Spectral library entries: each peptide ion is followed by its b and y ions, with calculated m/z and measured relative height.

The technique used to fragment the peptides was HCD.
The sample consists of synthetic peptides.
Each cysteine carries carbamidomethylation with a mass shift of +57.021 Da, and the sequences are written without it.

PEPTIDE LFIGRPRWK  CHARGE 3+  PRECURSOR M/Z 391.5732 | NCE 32
147.113 5 y1
261.160 8 b2
333.192 3 y2
371.727 1 y5²⁺
400.238 14 y6²⁺
456.780 81 y7²⁺
530.314 100 y8²⁺
586.346 14 y4
684.419 3 b6
799.469 1 y6

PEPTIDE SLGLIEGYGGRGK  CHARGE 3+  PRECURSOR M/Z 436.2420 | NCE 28
147.113 1 y1
201.123 23 b2
204.134 1 y2
237.643 1 y5²⁺
258.145 8 b3
319.174 2 y6²⁺
347.685 6 y7²⁺
360.235 1 y3
371.229 2 b4
412.206 13 y8²⁺
417.257 3 y4
468.749 34 y9²⁺
474.278 22 y5
484.313 1 b5
525.291 8 y10²⁺
553.801 100 y11²⁺
610.343 3 y12²⁺
637.342 10 y6
670.377 1 b7
694.363 45 y7
823.406 38 y8
936.490 8 y9

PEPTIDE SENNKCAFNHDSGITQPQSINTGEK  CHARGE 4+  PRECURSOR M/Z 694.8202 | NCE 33
147.113 11 y1
217.082 4 b2
333.177 4 y3
434.225 11 y4
487.251 76 y9²⁺
548.267 28 y5
559.242 7 b15³⁺
601.754 5 b10²⁺
634.280 4 b17³⁺
659.267 13 b11²⁺
661.352 11 y6
730.373 4 y14²⁺
731.294 38 b13²⁺
748.384 54 y7
787.836 9 b14²⁺
838.360 11 b15²⁺
876.442 20 y8
902.389 7 b16²⁺
973.495 100 y9

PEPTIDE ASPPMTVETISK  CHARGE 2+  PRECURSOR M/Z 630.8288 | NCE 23
147.113 1 y1
159.076 1 b2
234.145 1 y2
256.129 1 b3
353.182 1 b4
448.277 1 y4
484.222 1 b5
503.268 1 y9²⁺
551.794 100 y10²⁺
577.319 1 y5
585.270 1 b6
595.310 1 y11²⁺
676.388 1 y6
684.339 1 b7
777.435 1 y7
908.476 1 y8
1005.529 5 y9
1102.581 2 y10

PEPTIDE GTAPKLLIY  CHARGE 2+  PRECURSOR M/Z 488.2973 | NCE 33
159.076 10 b2
182.081 100 y1
230.114 2 b3
295.165 12 y2
341.218 2 b7²⁺
373.744 8 y6²⁺
455.261 4 b5
568.345 22 b6
649.428 3 y5
681.429 78 b7
746.481 22 y6
794.513 27 b8
817.518 6 y7

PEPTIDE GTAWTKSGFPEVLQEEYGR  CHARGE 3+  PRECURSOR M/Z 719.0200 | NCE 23
159.076 6 b2
175.119 6 y1
232.140 15 y2
391.177 16 y6²⁺
395.198 17 b8²⁺
395.204 17 y3
416.193 7 b4
447.719 24 y7²⁺
497.254 9 y8²⁺
517.259 9 b10²⁺
524.246 28 y4
581.780 29 b11²⁺
610.301 76 y10²⁺
631.314 46 b12²⁺
645.336 6 b6
653.289 72 y5
687.856 21 b13²⁺
732.367 3 b7
751.886 9 b14²⁺
781.348 100 y6
789.389 5 b8
816.407 8 b15²⁺
819.910 8 y14²⁺
870.434 19 y15²⁺
880.928 3 b16²⁺
894.432 61 y7
936.457 56 b9
963.473 25 y16²⁺
990.971 2 b18²⁺
993.500 20 y8
998.992 14 y17²⁺
1122.543 7 y9
1162.553 25 b11
1219.595 12 y10
1261.621 20 b12
1374.705 8 b13

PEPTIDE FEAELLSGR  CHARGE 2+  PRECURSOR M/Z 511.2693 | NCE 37
175.119 35 y1
277.118 42 b2
319.172 23 y3
348.155 11 b3
432.257 30 y4
545.341 42 y5
674.383 24 y6
745.420 100 y7
874.463 16 y8

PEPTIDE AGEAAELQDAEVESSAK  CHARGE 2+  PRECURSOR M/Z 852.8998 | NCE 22
129.066 5 b2
147.113 5 y1
218.150 5 y2
258.108 26 b3
305.182 11 y3
329.146 35 b4
392.214 26 y4
400.183 42 b5
521.257 28 y5
529.225 58 b6
588.791 2 y11²⁺
620.325 22 y6
642.309 63 b7
653.312 1 y12²⁺
688.831 5 y13²⁺
724.349 18 y14²⁺
749.368 19 y7
770.368 32 b8
788.870 8 y15²⁺
817.381 4 y16²⁺
820.405 28 y8
885.395 16 b9
935.432 70 y9
956.432 9 b10
1063.490 100 y10
1085.475 10 b11
1176.574 78 y11
1184.543 12 b12
1305.617 62 y12
1313.586 9 b13
1376.654 30 y13
1400.618 3 b14
1447.691 7 y14
1487.650 2 b15
1558.687 2 b16

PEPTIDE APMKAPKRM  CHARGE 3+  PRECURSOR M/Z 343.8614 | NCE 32
169.097 6 b2
214.620 1 b4²⁺
266.157 15 y4²⁺
301.676 6 y5²⁺
306.159 8 y2
365.723 28 y6²⁺
428.233 8 b4
431.243 35 y7²⁺
434.254 13 y3
479.770 10 y8²⁺
531.307 95 y4
602.344 100 y5
730.439 63 y6
861.480 23 y7